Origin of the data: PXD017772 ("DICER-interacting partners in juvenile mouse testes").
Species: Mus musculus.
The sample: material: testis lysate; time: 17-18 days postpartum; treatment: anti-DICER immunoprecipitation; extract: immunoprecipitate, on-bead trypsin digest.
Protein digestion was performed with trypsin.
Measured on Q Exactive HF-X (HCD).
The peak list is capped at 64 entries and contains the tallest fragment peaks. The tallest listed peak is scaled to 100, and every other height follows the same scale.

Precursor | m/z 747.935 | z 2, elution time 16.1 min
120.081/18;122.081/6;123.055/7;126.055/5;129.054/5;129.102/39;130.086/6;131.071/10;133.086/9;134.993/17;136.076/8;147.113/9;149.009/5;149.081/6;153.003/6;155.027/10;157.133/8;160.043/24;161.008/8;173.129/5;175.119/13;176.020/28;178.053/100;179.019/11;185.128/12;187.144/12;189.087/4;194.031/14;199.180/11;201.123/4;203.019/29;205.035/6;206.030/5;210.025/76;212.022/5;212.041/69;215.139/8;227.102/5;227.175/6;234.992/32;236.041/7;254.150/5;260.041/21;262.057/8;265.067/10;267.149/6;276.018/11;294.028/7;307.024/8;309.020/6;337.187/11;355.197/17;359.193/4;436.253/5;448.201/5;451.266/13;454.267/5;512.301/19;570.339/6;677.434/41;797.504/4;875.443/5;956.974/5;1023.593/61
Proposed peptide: ALSTVPEVKPQGLR - probable
Share of listed intensity explained: 16%
Backbone bonds with an ion: 5 of 13
Species: Mus musculus
Residues whose order the peaks leave open: A1-L2, S3-V5, P6-E7, V8-K9, P10-L13
Peak assignments:
| m/z | ion |
|---|---|
| 157.13 | a2 |
| 175.12 | y1 |
| 185.13 | b2 |
| 254.15 | b3-H2O |
| 355.20 | b4-H2O |
| 454.27 | b5-H2O |
| 512.30 | y9²⁺ |
| 570.34 | y5 |
| 797.50 | y7 |
| 1023.59 | y9 |